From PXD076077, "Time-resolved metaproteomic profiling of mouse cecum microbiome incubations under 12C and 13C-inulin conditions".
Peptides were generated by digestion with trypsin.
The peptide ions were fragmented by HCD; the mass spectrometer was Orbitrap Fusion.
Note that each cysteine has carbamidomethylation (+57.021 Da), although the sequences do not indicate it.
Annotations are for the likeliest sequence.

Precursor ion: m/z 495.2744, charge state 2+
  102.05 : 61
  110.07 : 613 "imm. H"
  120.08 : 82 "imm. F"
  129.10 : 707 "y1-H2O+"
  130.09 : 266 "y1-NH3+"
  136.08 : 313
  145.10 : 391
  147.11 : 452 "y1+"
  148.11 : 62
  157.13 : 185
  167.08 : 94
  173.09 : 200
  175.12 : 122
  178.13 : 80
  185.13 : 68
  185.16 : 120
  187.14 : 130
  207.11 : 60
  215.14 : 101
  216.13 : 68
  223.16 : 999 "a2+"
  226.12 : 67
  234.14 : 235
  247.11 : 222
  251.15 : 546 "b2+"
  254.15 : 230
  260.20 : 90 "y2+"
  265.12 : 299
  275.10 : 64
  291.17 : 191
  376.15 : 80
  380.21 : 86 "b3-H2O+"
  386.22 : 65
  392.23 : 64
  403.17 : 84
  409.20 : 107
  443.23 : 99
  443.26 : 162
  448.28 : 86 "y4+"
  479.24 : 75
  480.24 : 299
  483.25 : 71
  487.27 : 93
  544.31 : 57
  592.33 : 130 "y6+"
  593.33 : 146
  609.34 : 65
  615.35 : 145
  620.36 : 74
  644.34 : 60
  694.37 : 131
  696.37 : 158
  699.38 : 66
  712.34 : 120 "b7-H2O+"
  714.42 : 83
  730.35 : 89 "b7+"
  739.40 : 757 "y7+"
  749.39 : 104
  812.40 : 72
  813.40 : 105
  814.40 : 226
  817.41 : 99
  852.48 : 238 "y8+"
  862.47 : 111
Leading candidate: HIFGSSTIK - near certain
Mods: none; Formula: C45H72N12O13; Monoisotopic mass: 988.5342 Da; Matched intensity: 46%; Backbone bonds with an ion: 6 of 8; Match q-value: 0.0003; Order not fixed by the main ion series: G4-S5, S6-T7